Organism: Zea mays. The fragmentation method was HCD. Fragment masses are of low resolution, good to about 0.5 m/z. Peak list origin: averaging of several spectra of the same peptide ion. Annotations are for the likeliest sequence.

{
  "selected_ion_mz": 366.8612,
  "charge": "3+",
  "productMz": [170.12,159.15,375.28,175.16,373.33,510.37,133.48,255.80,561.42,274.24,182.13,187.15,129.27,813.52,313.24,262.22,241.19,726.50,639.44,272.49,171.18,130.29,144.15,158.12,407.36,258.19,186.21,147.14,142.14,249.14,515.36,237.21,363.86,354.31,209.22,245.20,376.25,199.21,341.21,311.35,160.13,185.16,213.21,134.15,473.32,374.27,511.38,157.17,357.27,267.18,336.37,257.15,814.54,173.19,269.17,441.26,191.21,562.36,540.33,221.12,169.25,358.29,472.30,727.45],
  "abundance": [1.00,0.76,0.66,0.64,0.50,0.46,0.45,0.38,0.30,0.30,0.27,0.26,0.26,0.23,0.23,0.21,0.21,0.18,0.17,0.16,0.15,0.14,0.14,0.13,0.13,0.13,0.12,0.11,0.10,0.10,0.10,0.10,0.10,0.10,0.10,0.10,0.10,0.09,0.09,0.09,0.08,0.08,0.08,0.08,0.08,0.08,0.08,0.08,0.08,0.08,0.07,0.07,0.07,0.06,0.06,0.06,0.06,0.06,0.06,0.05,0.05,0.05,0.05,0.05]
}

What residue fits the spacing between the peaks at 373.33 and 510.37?
Delta = 137.04; match: histidine (H) (residue mass 137.06).

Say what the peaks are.
157.17  y1-H2O
158.12  y1-NH3
159.15  imm. W
175.16  y1
255.80  y4 2+
257.15  y2-NH3
258.19  a2
274.24  y2
363.86  b6 2+ or y6 2+
373.33  y3
374.27  y3 13C
407.36  y7 2+
510.37  y4
511.38  y4 13C
639.44  y5
726.50  y6
727.45  y6 13C
813.52  y7
814.54  y7 13C

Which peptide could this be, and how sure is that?
WVSSEHVVR
Match probability: 0.99

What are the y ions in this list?
y1, y2, y3, y4, y5, y6 and y7.